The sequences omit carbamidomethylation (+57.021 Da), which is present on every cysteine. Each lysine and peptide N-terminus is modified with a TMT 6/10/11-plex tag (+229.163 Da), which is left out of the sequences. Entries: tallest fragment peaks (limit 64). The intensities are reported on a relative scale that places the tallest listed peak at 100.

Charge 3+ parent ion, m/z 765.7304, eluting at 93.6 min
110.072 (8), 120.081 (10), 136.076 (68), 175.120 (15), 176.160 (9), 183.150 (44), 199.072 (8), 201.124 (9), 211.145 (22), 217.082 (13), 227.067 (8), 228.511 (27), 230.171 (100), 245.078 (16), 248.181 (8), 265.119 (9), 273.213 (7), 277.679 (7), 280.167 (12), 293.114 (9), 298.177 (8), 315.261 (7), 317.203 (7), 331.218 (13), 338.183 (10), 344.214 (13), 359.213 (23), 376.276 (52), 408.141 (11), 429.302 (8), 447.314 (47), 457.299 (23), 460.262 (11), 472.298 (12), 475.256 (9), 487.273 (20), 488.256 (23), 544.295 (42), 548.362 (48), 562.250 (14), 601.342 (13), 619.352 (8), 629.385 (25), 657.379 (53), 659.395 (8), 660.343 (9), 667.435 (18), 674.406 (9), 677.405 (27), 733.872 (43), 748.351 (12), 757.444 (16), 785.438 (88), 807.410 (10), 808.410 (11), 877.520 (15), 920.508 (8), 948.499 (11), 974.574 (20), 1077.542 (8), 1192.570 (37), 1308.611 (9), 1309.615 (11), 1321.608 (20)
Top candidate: EQGLQYEDEPLSETAK (near certain, 99%)
Modifications: only the fixed ones
Formula: C94[13C]8H161N21[15N]2O36
Bond coverage: 14 of 15
Protein's organism: Saccharomyces cerevisiae
Stretches of unproven order: L11-S12
Fragment assignments:
110.072 8 unassigned
120.081 10 unassigned
136.076 68 Imm-Y
175.120 15 unassigned
176.160 9 unassigned
183.150 44 internal PL-28
199.072 8 internal SE-18
201.124 9 internal LS
211.145 22 internal PL
217.082 13 internal SE
227.067 8 internal ED-18
228.511 27 unassigned
230.171 100 intact tag
245.078 16 internal ED
248.181 8 unassigned
265.119 9 internal YE-28
273.213 7 unassigned
277.679 7 unassigned
280.167 12 internal PLS-18
293.114 9 internal YE
298.177 8 internal PLS
315.261 7 unassigned
317.203 7 unassigned
331.218 13 a1
338.183 10 unassigned
344.214 13 unassigned
359.213 23 b1
376.276 52 y1
408.141 11 internal YED
429.302 8 y2-18
447.314 47 y2
457.299 23 unassigned
460.262 11 unassigned
472.298 12 unassigned
475.256 9 unassigned
487.273 20 b2
488.256 23 unassigned
544.295 42 b3
548.362 48 y3
562.250 14 unassigned
601.342 13 unassigned
619.352 8 unassigned
629.385 25 a4
657.379 53 b4
659.395 8 y4-18
660.343 9 unassigned
667.435 18 unassigned
674.406 9 unassigned
677.405 27 y4
733.872 43 unassigned
748.351 12 unassigned
757.444 16 a5
785.438 88 b5
807.410 10 unassigned
808.410 11 unassigned
877.520 15 y6
920.508 8 a6
948.499 11 b6
974.574 20 y7
1077.542 8 b7
1192.570 37 b8
1308.611 9 unassigned
1309.615 11 unassigned
1321.608 20 b9

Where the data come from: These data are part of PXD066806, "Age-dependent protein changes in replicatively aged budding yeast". The specimen is from Saccharomyces cerevisiae. Recorded for this sample: strain: BY4743 (diploid); material: isolated nuclei. Peptides were generated by digestion with trypsin. Spectra from Q Exactive.